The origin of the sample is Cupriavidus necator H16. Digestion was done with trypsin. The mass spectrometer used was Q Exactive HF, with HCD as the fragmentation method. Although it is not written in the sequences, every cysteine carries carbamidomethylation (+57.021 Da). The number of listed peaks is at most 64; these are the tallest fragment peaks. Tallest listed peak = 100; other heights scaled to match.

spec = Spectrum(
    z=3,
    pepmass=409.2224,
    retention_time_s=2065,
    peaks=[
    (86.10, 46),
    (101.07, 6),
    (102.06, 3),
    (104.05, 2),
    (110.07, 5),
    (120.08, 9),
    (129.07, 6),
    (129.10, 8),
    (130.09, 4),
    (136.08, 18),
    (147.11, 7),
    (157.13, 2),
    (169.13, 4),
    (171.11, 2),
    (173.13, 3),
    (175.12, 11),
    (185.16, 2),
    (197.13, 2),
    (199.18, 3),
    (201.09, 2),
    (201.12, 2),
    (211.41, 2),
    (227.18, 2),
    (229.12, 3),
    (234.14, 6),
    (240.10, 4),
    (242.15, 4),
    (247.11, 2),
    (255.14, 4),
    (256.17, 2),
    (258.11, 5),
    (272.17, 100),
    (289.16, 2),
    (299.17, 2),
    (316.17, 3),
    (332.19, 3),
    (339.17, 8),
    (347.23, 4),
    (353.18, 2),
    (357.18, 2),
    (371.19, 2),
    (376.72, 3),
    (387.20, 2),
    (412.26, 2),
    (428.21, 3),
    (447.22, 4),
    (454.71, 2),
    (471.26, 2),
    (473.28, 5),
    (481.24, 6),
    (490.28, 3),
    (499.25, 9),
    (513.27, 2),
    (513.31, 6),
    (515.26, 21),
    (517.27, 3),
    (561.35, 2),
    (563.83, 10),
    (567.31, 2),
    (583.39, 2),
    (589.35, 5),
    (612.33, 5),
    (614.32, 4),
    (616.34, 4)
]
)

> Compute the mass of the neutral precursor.
The expression (m/z − 1.00728) × 3 evaluates to 1224.645 Da.

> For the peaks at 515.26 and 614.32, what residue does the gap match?
gap=99.06; residue=valine (V); residue mass=99.07

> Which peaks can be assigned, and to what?
86.10 L/I immonium, 101.07 Q immonium, 102.06 a_1, 129.07 int. GA, 171.11 int. VA, 175.12 y_1, 240.10 b_2-H2O, 242.15 int. VAA, 255.14 y_2-NH3, 256.17 int. AAL, 258.11 b_2, 272.17 y_2, 299.17 int. QVA, 339.17 b_3-H2O, 357.18 b_3, 387.20 y_3, 428.21 b_4, 471.26 a_5, 481.24 b_5-H2O, 499.25 b_5, 515.26 y_5, 612.33 b_6, 614.32 y_6

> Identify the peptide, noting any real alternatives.
EQVAALVGADPR [99%]

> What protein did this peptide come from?
Cysteine desulfurase IscS (iscS, Q0KCH2), residues 57 to 68.

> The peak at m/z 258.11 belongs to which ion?
The identity of the m/z 258.11 peak is b_2: the first 2 residues (EQ), charge 1+.

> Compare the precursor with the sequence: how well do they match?
Calculation gives m/z 409.2227, hence an error of -0.7 ppm.